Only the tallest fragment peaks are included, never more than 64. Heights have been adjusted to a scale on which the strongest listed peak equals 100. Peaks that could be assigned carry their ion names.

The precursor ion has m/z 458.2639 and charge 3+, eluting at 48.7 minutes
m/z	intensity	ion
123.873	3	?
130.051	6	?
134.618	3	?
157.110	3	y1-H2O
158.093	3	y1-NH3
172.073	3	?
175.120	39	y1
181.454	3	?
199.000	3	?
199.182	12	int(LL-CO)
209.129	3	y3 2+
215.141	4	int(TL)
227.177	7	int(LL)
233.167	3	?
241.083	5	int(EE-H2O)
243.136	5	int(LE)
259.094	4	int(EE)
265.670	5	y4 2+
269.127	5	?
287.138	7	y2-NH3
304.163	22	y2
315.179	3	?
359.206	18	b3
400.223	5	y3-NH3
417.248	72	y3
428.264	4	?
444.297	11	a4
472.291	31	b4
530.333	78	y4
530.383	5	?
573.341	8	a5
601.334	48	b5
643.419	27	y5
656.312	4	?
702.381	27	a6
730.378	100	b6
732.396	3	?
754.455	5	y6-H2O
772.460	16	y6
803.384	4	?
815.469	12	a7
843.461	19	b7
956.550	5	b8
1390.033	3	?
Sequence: RTTLEELLIER [0.99]
Theoretical neutral mass: 1371.7722 Da; Share of listed intensity explained: 92%; Bond coverage: 8 of 10

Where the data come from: The sample was digested using trypsin. Fragment spectra were generated by HCD and measured on Orbitrap Exploris 480.